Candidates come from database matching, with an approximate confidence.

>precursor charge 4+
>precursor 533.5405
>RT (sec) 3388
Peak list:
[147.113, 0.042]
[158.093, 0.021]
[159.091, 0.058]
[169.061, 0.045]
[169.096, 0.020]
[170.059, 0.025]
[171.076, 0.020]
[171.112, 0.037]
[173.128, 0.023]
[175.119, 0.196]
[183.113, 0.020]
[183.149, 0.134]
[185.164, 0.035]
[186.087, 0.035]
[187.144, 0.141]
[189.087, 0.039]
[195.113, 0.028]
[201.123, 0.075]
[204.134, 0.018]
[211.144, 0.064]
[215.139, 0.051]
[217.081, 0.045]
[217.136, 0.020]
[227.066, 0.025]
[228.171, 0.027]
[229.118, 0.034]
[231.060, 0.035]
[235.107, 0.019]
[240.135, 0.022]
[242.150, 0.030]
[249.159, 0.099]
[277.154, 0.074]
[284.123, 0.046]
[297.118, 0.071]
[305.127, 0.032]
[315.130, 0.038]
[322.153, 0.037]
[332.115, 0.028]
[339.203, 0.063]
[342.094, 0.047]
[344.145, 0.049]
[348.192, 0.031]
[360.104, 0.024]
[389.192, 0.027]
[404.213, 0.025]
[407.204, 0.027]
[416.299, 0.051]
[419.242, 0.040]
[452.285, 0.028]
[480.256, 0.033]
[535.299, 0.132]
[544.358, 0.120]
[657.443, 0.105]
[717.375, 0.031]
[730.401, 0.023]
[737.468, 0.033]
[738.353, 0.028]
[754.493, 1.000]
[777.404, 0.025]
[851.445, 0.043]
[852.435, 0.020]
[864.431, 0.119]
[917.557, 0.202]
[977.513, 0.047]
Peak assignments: y1-NH3 = 158.09, internal-LS-CO = 173.13, y1 = 175.12, internal-LS-H2O = 183.11, internal-GQ = 186.09, internal-SE-CO = 189.09, internal-LS = 201.12, b2-NH3 = 211.14, internal-SE = 217.08, b2 = 228.17, internal-DL = 229.12, internal-DD = 231.06, internal-QL = 242.15, internal-LY-CO = 249.16, internal-LY = 277.15, internal-EGQ-H2O = 297.12, internal-EGQ = 315.13, b3-H2O = 339.20, internal-EDD-H2O = 342.09, internal-DDL = 344.15, internal-EDD = 360.10, y3 = 416.30, internal-PLQL = 452.29, y4 = 544.36, y5 = 657.44, y6-NH3 = 737.47, y6 = 754.49, y7 = 917.56
Matches:
  VKEGQLSEDDLYPLQLKR (prob. 0.90)
Modified residues: none | Precursor error: +0.4 ppm | Matched intensity: 63% | Bond coverage: 7 of 17 | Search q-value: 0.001 | Observed mass: 2130.133 Da

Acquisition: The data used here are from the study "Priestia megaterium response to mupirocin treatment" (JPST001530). The sample was obtained from Priestia megaterium NBRC 15308 = ATCC 14581. Proteomic analysis of Priestia megaterium cells on a Q Exactive mass spectrometer. Sample details: strain: NBRC 15308 (ATCC 14581). The peptides come from proteins digested with trypsin. Analysis was carried out on Q Exactive.